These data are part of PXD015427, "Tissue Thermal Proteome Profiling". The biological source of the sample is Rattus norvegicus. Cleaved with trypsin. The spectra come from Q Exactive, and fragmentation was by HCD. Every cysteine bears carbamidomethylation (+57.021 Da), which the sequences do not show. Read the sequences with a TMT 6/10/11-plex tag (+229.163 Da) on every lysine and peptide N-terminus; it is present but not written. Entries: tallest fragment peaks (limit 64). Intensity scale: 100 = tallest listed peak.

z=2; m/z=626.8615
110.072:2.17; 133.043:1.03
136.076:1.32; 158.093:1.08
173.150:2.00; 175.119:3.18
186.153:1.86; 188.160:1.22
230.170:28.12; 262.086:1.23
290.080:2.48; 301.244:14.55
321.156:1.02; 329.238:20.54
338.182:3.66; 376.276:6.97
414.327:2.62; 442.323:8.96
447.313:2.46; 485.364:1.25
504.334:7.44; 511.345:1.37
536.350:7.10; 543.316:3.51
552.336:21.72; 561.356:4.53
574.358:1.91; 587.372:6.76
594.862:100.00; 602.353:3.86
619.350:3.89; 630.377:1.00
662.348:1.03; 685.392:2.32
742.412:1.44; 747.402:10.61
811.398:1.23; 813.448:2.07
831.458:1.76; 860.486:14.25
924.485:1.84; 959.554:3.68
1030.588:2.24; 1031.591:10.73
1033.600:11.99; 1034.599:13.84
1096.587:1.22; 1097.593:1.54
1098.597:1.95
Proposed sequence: VICM[Oxidation]GAK
Match probability: 0.99
Mods: oxidation on M4
Formula: C48[13C]8H99N11[15N]2O14S2
Precursor mass error: -0.0 ppm
Intensity explained: 67%
Bond coverage: 6 of 6
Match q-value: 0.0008
Precursor neutral mass: 1251.708 Da
Order not shown by the fragments: none
Peak assignments:
mz,ion
133.043,immonium C(cam)
230.170,whole tag
301.244,a1+
329.238,b1+
376.276,y1+
414.327,a2+
442.323,b2+
447.313,y2+
504.334,y3+
574.358,a3+
587.372,y4-CH4SO+
594.862,p-CH4SO++
602.353,b3+
685.392,b4-CH4SO+
742.412,b5-CH4SO+
747.402,y5-CH4SO+
811.398,y5+
813.448,b6-CH4SO+
860.486,y6-CH4SO+
924.485,y6+